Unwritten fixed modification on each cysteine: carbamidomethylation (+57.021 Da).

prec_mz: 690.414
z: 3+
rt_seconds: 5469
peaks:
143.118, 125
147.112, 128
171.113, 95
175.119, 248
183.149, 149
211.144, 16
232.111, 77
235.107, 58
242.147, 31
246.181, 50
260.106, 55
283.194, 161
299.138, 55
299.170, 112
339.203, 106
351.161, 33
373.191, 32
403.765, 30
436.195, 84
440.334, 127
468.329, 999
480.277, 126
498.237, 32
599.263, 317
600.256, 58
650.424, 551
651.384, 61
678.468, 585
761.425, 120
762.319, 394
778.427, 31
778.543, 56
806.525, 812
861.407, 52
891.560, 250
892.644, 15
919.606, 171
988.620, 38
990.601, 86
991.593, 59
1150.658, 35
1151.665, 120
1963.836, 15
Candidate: RLVVPLQICVLQGLSFVK, secure
Modifications: only the fixed ones
Monoisotopic mass: 2068.2231 Da
Explained intensity: 62%
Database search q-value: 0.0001
Observed mass: 2068.220 Da
Assignments: int(GL-CO) = 143.118, y(1) = 147.112, int(GL) = 171.113, int(PL-CO) = 183.149, int(PL) = 211.144, int(CV-CO) = 232.111, int(SF) = 235.107, y(2) = 246.181, int(CV) = 260.106, b(5) 2+ = 283.194, int(LQG) = 299.170, int(PLQ) = 339.203, int(ICV) = 373.191, b(7) 2+ = 403.765, a(4) = 440.334, b(4) = 468.329, y(4) = 480.277, b(6) = 678.468, y(7)-NH3 = 761.425, b(7) = 806.525, b(8) = 919.606, y(9) = 990.601

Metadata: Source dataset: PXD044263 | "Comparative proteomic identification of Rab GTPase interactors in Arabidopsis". Organism(s): Arabidopsis thaliana. Liquid-grown seedling roots treated with NAA; DTSSP crosslinking, microsome solubilisation in CHAPS, anti-GFP magnetic bead co-IP; short SDS-PAGE, in-gel trypsin digestion; C18 nanoLC 60 min gradient, Q Exactive HF, top-12 HCD. Sample conditions: strain: Col-0; material: roots; treatment: naphthyl acetic acid; dose: 5 µM; time: 3 days after treatment (17 days growth); medium: 0.3x Murashige and Skoog, 1% sucrose, liquid; extract: anti-GFP co-immunoprecipitation of crosslinked microsomes. Peptides were generated by digestion with trypsin.